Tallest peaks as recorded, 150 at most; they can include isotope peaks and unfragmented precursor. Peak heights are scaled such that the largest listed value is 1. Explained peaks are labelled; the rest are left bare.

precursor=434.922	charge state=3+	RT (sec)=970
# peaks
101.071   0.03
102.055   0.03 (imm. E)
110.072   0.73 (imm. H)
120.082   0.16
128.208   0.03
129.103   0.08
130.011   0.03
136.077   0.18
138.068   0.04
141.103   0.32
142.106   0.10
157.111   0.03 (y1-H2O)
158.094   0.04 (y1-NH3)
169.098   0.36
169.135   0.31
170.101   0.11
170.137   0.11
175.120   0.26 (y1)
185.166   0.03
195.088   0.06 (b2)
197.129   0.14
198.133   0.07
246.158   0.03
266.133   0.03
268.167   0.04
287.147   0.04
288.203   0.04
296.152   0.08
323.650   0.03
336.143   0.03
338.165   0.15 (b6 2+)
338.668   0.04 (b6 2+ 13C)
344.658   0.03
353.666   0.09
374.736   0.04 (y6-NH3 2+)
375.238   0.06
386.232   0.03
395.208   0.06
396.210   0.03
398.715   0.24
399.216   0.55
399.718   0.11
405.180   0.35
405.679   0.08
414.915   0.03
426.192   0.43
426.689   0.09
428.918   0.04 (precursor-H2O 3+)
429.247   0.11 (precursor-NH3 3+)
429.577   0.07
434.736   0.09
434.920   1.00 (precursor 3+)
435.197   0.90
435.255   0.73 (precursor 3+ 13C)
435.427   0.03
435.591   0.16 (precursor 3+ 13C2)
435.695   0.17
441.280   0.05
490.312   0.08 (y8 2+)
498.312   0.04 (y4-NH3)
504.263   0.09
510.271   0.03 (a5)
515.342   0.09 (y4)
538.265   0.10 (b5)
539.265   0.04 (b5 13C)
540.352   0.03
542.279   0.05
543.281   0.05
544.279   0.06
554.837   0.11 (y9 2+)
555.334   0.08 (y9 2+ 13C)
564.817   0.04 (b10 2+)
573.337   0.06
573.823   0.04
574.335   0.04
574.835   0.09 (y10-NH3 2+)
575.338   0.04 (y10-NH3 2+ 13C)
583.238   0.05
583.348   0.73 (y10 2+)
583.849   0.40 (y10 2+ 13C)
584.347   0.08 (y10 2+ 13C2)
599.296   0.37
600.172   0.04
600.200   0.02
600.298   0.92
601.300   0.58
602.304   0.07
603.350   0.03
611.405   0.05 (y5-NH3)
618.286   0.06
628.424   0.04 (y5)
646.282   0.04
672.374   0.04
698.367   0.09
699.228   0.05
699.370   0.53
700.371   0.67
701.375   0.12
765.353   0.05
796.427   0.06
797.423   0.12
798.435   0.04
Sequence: HGETLHLIARR (99%)
Chemical formula: C56H95N21O15 | Share of listed intensity explained: 35% | Measured neutral mass: 1301.744 Da
Likely also present: AKQIVFNEEAR (3+), giving 246.158: y2; 441.280: b4; 540.352: b5; 618.286: y5; 765.353: y6

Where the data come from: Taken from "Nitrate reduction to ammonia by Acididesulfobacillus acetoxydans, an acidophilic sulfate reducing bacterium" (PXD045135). The material is from Acididesulfobacillus acetoxydans. Sample conditions: strain: DSM 29876; material: cells; medium: anoxic basal medium with glycerol and yeast extract; time: mid-exponential phase; treatment: sulfate as electron acceptor (20 mM sulfate). The peptides result from digestion with trypsin. How were the spectra acquired? On Orbitrap Exploris 480, using HCD.